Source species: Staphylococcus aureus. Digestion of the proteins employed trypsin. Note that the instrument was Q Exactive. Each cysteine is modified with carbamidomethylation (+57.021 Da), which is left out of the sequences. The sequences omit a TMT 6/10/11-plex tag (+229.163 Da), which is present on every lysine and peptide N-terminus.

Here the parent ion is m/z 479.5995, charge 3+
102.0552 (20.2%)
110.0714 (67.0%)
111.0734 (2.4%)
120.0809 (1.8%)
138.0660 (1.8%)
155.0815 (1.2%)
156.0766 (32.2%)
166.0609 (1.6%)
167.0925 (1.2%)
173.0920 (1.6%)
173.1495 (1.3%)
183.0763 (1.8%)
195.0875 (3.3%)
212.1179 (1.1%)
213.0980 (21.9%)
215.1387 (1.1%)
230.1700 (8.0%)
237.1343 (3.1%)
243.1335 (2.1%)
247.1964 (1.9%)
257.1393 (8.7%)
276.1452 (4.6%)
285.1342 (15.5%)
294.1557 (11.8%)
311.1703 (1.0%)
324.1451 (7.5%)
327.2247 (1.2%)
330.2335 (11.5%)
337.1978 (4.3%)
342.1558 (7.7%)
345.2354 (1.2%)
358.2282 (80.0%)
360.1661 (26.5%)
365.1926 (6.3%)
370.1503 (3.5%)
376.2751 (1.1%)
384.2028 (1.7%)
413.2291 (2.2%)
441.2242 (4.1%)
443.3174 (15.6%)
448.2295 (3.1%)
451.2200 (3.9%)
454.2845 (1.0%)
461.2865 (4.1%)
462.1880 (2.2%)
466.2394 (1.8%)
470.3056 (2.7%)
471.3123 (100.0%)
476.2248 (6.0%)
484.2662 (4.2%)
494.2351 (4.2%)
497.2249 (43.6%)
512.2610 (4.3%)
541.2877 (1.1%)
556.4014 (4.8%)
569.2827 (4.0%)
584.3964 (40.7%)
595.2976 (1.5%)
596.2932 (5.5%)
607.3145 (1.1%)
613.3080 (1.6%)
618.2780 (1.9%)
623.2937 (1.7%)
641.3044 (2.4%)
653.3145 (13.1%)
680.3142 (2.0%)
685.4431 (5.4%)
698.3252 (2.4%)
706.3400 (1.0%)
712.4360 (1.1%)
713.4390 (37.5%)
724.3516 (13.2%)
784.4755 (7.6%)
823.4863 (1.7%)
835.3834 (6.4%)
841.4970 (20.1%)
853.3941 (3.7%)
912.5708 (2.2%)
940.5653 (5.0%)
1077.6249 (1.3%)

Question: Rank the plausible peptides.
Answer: QLLEAGVHFGH - almost certain, 99%

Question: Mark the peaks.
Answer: E immonium = 102.0552, H immonium = 110.0714, H immonium isotope = 111.0734, F immonium = 120.0809, y1-H2O = 138.0660, y1 = 156.0766, y2-H2O = 195.0875, y2 = 213.0980, int(LE-CO) = 215.1387, intact tag = 230.1700, int(VH) = 237.1343, int(LE) = 243.1335, y8 3+ = 285.1342, int(GVH) = 294.1557, a1 = 330.2335, y3-H2O = 342.1558, b1 = 358.2282, y3 = 360.1661, int(AGVH) = 365.1926, int(VHF) = 384.2028, int(GVHF) = 441.2242, a2 = 443.3174, b2-NH3 = 454.2845, b2 = 471.3123, y4 = 497.2249, a3 = 556.4014, b3 = 584.3964, y5 = 596.2932, y6 = 653.3145, a4 = 685.4431, b4 = 713.4390, y7 = 724.3516, b5 = 784.4755, b6-H2O = 823.4863, y8-H2O = 835.3834, b6 = 841.4970, y8 = 853.3941, a7 = 912.5708, b7 = 940.5653, b8 = 1077.6249